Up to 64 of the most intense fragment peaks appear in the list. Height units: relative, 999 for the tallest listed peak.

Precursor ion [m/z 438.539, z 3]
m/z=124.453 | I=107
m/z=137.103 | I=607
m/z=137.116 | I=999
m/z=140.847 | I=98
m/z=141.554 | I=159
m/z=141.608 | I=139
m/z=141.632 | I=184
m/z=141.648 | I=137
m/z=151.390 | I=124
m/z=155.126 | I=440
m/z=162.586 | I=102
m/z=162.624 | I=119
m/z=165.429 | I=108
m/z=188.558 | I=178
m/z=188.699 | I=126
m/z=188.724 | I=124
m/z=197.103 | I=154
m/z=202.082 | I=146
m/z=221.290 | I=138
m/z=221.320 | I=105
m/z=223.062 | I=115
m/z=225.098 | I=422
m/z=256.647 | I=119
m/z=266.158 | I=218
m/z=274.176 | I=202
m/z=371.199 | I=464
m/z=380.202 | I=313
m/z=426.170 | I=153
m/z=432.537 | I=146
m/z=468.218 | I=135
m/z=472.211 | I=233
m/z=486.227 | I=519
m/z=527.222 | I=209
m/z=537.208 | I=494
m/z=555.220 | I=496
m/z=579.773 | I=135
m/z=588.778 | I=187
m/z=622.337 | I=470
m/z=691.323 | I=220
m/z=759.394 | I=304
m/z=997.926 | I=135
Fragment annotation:
ion	m/z
y1 +K(+8.01)	155.126
y3 +SE	371.199
y4 +D	486.227
y5 +K(+8.01)	622.337
y6 +H	759.394
y6(2+)	380.202
y10(2+)	588.778
b2 +HS	225.098
b4 +NS	426.170
b5 +E	555.220
b8(2+) +HK(+8.01)D	472.211
y1-H2O	137.116
y2-H2O	266.158
y4-H2O	468.218
y10-H2O(2+)	579.773
b5-H2O	537.208
a2	197.103
a5	527.222
prec-H2O(3+)	432.537
int(SN)	202.082
int(HK(+8.01))	274.176
Sequence: HSNSEHK(+8.01)DSEK(+8.01) (prob. 99%)
Theoretical neutral mass: 1312.5979 Da
Matched intensity: 69%
Bonds covered: 8 of 10
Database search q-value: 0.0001
Protein match: DNA topoisomerase 1 (TOP1, P11387)
Location: 49-59
Organism: Homo sapiens
Measured neutral mass: 1312.595 Da

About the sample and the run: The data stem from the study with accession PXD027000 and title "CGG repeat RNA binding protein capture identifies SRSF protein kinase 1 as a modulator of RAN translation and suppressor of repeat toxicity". Sample organism: Homo sapiens. Sample details: strain: HEK293T; material: cells; extract: FLAG pull-down of PP7-tagged RNA. enzyme=trypsin. Instrument and fragmentation method: Orbitrap Fusion, HCD.